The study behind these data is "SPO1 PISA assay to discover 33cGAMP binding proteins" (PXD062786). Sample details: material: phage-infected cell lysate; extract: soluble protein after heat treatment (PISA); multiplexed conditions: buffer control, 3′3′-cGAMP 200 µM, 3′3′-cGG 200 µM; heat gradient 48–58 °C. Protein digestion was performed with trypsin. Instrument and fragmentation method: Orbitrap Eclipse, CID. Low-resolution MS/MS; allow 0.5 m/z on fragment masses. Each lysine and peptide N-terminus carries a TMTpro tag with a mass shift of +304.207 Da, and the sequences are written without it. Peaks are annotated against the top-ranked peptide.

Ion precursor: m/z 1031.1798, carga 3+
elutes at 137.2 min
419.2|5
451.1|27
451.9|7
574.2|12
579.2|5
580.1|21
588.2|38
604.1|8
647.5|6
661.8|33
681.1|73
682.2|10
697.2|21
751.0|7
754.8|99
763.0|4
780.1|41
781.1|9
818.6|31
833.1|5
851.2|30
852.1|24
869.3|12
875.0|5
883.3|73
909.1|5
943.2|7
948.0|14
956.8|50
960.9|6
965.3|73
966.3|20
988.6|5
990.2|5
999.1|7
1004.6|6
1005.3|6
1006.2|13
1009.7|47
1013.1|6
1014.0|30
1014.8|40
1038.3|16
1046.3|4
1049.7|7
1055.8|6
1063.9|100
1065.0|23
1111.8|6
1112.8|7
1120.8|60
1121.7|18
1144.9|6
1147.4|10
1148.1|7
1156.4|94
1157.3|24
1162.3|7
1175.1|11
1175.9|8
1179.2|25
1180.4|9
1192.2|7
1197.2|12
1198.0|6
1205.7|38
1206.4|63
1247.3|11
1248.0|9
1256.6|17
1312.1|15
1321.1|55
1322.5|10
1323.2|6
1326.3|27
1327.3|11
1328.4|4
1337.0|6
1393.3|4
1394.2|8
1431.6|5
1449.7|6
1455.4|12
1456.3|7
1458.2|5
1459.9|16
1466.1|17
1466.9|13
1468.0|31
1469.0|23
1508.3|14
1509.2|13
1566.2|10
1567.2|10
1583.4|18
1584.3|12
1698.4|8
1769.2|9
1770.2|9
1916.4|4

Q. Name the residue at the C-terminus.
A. Lysine, written K.

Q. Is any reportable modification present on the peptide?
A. No modification to report.

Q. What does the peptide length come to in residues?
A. The peptide is 22 residues long.

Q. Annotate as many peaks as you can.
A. 1063.9 b16 2+, 754.8 b11 2+, 1156.4 b18 2+, 965.3 y6, 681.1 y3, 883.3 b13 2+, 1206.4 b19 2+, 1120.8 b17 2+ or y17 2+, 1321.1 b21 2+, 956.8 b14 2+, 780.1 y4, 1014.8 b15 2+, 588.2 b8 2+, 661.8 b9 2+, 818.6 b12 2+, 851.2 y5, 451.1 y1, 1326.3 y9, 1179.2 y8, 697.2 b10 2+, 580.1 y2, 966.3 y6 M+1, 1583.4 y11, 1256.6 b20 2+, 1038.3 b7, 1312.1 b21-H2O 2+, 1508.3 b11, 1509.2 b11 M+1, 1584.3 y11 M+1, 1455.4 y10, 1197.2 b19-NH3 2+ or b19-H2O 2+, 1327.3 y9 M+1, 1247.3 b20-H2O 2+, 1175.1 b8, 1147.4 b18-H2O 2+ or a8, 682.2 y3 M+1, 1322.5 b9, 781.1 y4 M+1, 1180.4 y8 M+1, 604.1 b3, 1175.9 b8 M+1, 1456.3 y10 M+1, 751.0 b4, 1005.3 b15-H2O 2+, 1337.0 y21 2+, 833.1 y5-H2O, 909.1 b6, 1393.3 b10, 1046.3 y7-H2O

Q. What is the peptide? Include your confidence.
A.
1) NANFTGEHFADQEFDVNAVTEK	0.99

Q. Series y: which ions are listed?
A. y1, y2, y3, y4, y5, y6, y8, y9, y10, y11 and y21.

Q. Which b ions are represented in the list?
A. b3, b4, b6, b7, b8, b9, b10, b11, b12, b13, b14, b15, b16, b18, b19, b20 and b21.

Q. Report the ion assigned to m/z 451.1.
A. That's y1 at m/z 451.1, in other words the last residue (K), charge 1+.